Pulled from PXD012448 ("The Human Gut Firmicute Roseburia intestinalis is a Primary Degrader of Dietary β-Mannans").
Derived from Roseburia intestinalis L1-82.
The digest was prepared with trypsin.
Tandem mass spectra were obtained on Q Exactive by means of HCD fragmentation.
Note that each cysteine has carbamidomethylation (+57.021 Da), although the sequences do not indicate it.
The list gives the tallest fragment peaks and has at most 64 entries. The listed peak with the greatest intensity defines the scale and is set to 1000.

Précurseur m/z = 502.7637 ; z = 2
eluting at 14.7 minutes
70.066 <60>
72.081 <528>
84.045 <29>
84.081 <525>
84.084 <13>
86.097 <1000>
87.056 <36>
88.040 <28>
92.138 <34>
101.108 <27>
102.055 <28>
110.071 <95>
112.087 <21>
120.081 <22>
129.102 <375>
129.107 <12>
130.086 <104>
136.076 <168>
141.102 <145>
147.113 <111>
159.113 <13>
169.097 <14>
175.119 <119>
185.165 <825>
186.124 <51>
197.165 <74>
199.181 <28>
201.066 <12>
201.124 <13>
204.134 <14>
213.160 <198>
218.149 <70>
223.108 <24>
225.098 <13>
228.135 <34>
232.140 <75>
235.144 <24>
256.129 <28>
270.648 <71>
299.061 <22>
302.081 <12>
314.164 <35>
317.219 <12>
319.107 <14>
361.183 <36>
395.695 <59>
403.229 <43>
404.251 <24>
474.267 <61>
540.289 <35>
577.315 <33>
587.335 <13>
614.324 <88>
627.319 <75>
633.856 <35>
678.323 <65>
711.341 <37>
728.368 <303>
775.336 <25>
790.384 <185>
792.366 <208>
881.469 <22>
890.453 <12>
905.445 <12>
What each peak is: 72.08 (immonium V), 84.05 (immonium E-H2O), 86.10 (immonium L/I), 87.06 (immonium N), 102.06 (immonium E), 112.09 (immonium R-NH3), 175.12 (y1), 185.17 (a2), 213.16 (b2), 228.14 (int IN), 232.14 (y2), 319.11 (int NGM[+15.9949]), 361.18 (y3), 474.27 (y4), 614.32 (y6-CH4SO), 627.32 (b6-NH3), 678.32 (y6), 728.37 (y7-CH4SO), 775.34 (y7-NH3), 792.37 (y7), 905.45 (y8)
Ranked matches:
1. VINGM[+15.9949]IEGR (99%)
Modified residues: oxidation on M5; Molecular formula: C41H73N13O14S; Theoretical neutral mass: 1003.5121 Da; Matched intensity: 58%; Backbone bonds with an ion: 7 of 8; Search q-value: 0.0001; Protein match: Elongation factor Ts (tsf, C7GBS4); Species: Roseburia intestinalis; Observed mass: 1003.513 Da